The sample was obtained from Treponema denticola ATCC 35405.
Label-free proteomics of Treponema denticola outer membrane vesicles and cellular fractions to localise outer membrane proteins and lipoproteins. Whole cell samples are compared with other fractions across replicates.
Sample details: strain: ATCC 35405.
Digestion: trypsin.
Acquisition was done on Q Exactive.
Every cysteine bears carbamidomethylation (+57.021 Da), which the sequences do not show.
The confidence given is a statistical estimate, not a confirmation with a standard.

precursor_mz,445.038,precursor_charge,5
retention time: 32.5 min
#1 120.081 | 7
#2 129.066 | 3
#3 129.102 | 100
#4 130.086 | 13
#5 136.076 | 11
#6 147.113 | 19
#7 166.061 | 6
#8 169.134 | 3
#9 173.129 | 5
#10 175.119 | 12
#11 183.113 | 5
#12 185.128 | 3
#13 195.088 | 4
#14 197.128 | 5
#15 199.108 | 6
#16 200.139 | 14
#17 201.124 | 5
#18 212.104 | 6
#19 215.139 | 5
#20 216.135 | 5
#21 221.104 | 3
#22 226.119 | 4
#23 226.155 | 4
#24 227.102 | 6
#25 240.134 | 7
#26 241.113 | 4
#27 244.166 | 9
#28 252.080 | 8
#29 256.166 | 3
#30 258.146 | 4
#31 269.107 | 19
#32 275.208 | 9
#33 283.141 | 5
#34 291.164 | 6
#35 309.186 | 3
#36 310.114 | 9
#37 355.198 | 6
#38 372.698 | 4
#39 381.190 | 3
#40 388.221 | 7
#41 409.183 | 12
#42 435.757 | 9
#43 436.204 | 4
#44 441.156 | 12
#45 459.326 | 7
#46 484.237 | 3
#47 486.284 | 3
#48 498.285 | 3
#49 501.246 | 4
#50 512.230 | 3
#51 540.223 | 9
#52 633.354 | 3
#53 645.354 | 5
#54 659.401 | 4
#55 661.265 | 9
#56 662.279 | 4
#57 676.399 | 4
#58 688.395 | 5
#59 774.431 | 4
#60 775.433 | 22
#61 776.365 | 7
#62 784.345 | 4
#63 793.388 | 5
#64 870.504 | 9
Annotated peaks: y1 = 147.113 | y2 = 275.208 | y4 = 459.326 | y6 = 659.401 | y8 = 870.504 | y8^2 = 435.757 | b2 = 269.107 | b4 = 441.156 | b5 = 540.223 | b9^2 = 512.230 | y1-H2O = 129.102 | y1-NH3 = 130.086 | a2 = 241.113 | internal-PNA = 283.141 | internal-HGD = 310.114 | internal-PEK = 355.198 | internal-HGDV = 409.183 | internal-PEKE = 484.237
Interpretation: MHGDVPEKEISKPNAEALKK 0.90
Monoisotopic mass: 2220.1573 Da | Share of listed intensity explained: 49% | Bonds covered: 9 of 19 | Protein match: Formate--tetrahydrofolate ligase (fhs, Q73RR6) | Location: 334-353 | Precursor neutral mass: 2220.154 Da